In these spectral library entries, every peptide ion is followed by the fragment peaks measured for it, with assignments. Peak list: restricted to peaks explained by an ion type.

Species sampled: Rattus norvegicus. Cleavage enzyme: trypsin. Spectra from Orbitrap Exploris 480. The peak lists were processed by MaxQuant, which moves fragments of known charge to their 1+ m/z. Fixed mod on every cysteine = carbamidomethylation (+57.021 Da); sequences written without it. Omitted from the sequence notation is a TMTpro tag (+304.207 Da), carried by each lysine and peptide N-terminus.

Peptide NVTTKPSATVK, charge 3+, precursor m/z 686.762
305.213/13% [cleaved tag]
419.256/16% [b1]
451.319/26% [y1]
490.329/6% [a2]
518.324/12% [b2]
550.387/9% [y2]
619.371/10% [b3]
651.434/10% [y3]
720.414/7% [b4]
722.468/8% [y4]
809.502/6% [y5]
888.544/4% [y6-H2O]
906.555/69% [y6]
1124.725/10% [a5]
1152.719/32% [b5]
1336.802/4% [b7]
1338.855/6% [y7]
1379.843/3% [a8]
1407.837/8% [b8]
1439.905/4% [y8]
1508.886/11% [b9]
1540.948/11% [y9]
1607.957/7% [b10]
2058.266/100% [precursor]
Confidence: high, 99%